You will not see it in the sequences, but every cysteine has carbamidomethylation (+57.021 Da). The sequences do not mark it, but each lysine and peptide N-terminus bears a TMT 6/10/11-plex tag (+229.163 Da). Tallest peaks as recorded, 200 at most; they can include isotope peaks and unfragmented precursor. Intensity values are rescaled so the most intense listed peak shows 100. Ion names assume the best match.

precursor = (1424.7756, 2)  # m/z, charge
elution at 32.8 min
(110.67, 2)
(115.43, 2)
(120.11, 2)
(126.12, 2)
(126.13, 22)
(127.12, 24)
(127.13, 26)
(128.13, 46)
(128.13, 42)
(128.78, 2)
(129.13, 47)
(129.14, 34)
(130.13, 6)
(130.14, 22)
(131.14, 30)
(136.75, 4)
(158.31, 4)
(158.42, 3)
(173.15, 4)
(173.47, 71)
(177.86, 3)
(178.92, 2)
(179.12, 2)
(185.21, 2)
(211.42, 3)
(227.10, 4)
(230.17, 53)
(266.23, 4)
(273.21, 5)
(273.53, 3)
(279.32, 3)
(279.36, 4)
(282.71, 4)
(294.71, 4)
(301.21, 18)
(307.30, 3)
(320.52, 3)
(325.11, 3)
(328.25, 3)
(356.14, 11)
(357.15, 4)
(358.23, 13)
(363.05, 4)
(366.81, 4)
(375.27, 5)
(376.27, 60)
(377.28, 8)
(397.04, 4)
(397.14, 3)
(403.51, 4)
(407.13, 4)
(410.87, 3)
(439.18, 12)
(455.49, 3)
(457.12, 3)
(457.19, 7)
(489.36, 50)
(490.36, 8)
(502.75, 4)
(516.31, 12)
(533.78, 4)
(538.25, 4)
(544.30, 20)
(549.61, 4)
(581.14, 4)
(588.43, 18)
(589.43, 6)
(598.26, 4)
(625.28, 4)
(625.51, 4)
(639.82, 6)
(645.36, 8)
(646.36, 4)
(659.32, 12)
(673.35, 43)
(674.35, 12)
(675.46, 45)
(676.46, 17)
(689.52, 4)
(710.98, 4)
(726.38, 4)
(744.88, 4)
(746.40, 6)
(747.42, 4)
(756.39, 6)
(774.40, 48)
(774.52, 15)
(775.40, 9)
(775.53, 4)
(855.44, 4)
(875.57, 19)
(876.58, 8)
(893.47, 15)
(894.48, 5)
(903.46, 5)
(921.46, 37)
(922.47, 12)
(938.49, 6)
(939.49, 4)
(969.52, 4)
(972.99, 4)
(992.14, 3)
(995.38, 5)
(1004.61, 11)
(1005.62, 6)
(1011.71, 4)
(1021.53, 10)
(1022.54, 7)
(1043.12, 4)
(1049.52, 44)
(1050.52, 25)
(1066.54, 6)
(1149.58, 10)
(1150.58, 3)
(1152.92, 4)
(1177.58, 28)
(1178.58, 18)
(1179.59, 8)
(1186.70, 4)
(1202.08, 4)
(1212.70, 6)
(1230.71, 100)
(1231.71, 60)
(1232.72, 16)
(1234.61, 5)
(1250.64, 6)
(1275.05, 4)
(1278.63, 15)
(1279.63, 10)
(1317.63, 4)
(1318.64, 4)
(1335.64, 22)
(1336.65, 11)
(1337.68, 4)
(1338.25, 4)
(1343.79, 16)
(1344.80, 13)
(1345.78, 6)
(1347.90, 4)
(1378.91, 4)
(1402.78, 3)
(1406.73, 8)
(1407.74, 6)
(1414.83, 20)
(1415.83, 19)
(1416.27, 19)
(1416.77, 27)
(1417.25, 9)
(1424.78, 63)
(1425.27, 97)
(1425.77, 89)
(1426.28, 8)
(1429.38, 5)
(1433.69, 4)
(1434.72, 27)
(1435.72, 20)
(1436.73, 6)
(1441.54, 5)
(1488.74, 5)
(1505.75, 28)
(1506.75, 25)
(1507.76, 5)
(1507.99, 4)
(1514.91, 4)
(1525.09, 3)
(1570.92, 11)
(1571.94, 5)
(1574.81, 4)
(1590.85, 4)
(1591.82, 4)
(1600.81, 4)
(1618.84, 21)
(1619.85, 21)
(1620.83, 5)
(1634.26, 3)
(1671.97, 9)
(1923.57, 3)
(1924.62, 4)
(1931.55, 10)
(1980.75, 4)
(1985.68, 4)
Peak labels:
376.27 → y1
489.36 → y2
588.43 → y3
675.46 → y4
774.52 → y5
875.57 → y6
1004.61 → y7
1230.71 → y9
1343.79 → y10
1414.83 → y11
1570.92 → y13
1671.97 → y14
301.21 → b1
358.23 → b2
544.30 → b3
673.35 → b4
774.40 → b5
921.46 → b6
1049.52 → b7
1177.58 → b8
1278.63 → b9
1335.64 → b10
1434.72 → b11
1505.75 → b12
1618.84 → b13
1212.70 → y9-H2O
756.39 → b5-H2O
903.46 → b6-H2O
1317.63 → b10-H2O
1318.64 → b10-NH3
1488.74 → b12-NH3
273.21 → a1
516.31 → a3
645.36 → a4
746.40 → a5
893.47 → a6
1021.53 → a7
1149.58 → a8
1406.73 → a11
1416.27 → parent-NH3 2+
1424.78 → parent 2+
227.10 → int. PE
356.14 → int. PEE
457.19 → int. PEET
230.17 → intact tag
126.12 → tag reporter
126.13 → tag reporter
127.12 → tag reporter
127.13 → tag reporter
128.13 → tag reporter
128.13 → tag reporter
129.13 → tag reporter
129.14 → tag reporter
130.13 → tag reporter
130.14 → tag reporter
131.14 → tag reporter
357.15 → int. PEE iso1
377.28 → y1 iso1
490.36 → y2 iso1
589.43 → y3 iso1
646.36 → a4 iso1
674.35 → b4 iso1
676.46 → y4 iso1
775.40 → b5 iso1
775.53 → y5 iso1
876.58 → y6 iso1
922.47 → b6 iso1
1005.62 → y7 iso1
1022.54 → a7 iso1
1050.52 → b7 iso1
1150.58 → a8 iso1
1178.58 → b8 iso1
1179.59 → b8 iso2
1231.71 → y9 iso1
1232.72 → y9 iso2
1279.63 → b9 iso1
1336.65 → b10 iso1
1344.80 → y10 iso1
1407.74 → a11 iso1
1415.83 → y11 iso1
1416.77 → parent-NH3 2+ iso1
1425.27 → parent 2+ iso1
1425.77 → parent 2+ iso2
1426.28 → parent 2+ iso3
1435.72 → b11 iso1
1436.73 → b11 iso2
1506.75 → b12 iso1
1507.76 → b12 iso2
1619.85 → b13 iso1
Best hit: AGWETFQQTGVALPEETVSVLK
Confidence: near certain
Alternative assignments: none
Mass error: -2.0 ppm; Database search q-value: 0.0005; From protein: homoisocitrate dehydrogenase (CTHT_0055150, G0SBX6); Species: Chaetomium thermophilum; Stretches of unproven order: P14-E15

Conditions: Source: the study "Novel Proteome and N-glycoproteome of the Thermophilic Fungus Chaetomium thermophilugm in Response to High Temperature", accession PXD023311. The sample comes from Thermochaetoides thermophila. Digestion of the proteins employed trypsin. MS2 spectra: HCD, acquired on Q Exactive Plus.